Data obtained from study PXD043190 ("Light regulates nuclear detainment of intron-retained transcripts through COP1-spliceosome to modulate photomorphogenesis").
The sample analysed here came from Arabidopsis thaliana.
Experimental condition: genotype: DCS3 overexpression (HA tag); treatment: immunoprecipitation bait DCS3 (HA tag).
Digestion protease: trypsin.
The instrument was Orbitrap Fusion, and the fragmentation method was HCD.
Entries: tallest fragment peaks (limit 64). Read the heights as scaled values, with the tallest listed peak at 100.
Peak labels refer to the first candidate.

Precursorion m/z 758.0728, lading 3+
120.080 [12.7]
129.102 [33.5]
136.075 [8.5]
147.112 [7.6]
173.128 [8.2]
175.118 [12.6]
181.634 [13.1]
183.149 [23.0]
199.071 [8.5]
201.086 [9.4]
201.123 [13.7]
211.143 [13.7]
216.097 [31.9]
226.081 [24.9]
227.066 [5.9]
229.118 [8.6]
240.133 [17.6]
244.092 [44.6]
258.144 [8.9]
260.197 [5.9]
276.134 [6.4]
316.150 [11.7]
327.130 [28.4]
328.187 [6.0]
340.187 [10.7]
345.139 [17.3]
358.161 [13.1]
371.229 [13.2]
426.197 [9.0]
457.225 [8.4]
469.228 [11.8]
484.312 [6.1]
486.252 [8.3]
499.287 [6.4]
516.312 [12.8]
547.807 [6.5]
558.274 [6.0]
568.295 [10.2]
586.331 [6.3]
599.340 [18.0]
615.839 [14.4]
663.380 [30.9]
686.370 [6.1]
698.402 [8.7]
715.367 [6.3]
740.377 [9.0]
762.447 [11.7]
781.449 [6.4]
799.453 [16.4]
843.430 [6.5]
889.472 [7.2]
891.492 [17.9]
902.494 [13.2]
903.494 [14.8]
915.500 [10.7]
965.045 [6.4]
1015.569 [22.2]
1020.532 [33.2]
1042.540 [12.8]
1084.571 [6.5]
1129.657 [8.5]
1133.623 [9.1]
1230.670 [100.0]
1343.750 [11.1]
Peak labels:
147.112: y1
260.197: y2
516.312: y4
663.380: y5
762.447: y6
891.492: y7
1020.532: y8
1133.623: y9
1230.670: y10
615.839: y10(2+)
1343.750: y11
244.092: b2
345.139: b3
1042.540: b9
129.102: y1-H2O
371.229: y3-NH3
499.287: y4-NH3
226.081: b2-H2O
227.066: b2-NH3
327.130: b3-H2O
426.197: b4-H2O
216.097: a2
173.128: int(TV-CO)
183.149: int(IP-CO)
201.123: int(TV)
211.143: int(IP)
229.118: int(DL)
240.133: int(EK-H2O)
258.144: int(EK)
276.134: int(FQ)
316.150: int(TVD)
328.187: int(VDL)
340.187: int(PIE)
358.161: int(DLE)
457.225: int(VDLE)
469.228: int(PIEE)
484.312: int(LEKI)
486.252: int(DLEK)
568.295: int(PIEEV)
715.367: int(PIEEVF)
120.080: imm. F
Sequences that fit:
- NETVDLEKIPIEEVFQQLK [secure]
Intensity explained: 75%; Bonds covered: 12 of 18; Order taken from the database: N1-E2, V4-K8